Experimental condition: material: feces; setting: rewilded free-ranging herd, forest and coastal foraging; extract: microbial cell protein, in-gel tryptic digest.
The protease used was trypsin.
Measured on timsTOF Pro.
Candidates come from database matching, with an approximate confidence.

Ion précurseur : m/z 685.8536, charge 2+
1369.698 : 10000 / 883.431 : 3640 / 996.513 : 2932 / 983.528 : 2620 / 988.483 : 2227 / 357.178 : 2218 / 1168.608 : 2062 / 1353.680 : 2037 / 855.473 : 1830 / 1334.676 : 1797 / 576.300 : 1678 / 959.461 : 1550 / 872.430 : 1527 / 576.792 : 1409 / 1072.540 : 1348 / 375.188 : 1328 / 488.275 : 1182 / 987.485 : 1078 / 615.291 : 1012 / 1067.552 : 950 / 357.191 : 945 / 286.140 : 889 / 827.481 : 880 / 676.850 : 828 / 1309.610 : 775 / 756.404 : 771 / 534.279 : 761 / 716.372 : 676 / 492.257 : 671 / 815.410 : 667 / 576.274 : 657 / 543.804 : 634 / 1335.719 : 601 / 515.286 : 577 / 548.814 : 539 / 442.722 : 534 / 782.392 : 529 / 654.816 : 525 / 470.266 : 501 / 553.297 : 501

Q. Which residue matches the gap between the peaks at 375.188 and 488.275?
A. The gap equals 113.087 and corresponds to leucine or isoleucine (L/I), which has a residue mass of 113.084.

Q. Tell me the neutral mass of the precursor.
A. In daltons, 1369.693, from (m/z − 1.00728) × 2.

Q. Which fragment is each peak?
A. 286.14 (b3-H2O); 357.18 (b4-H2O); 375.19 (b4); 470.27 (b5-H2O); 488.28 (b5); 534.28 (y10 2+); 576.30 (y11-NH3 2+); 676.85 (precursor-H2O 2+); 782.39 (y7); 883.43 (b8); 996.51 (y9); 1067.55 (y10); 1168.61 (y11)

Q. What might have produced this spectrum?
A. TTTALTM(+15.99)FNAGVK - secure

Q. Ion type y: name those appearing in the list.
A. y7, y9, y10 and y11.

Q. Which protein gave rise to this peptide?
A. N-fatty-acyl-amino acid synthase/hydrolase PM20D1 (PM20D1, Q2T9M7), residues 337 to 349.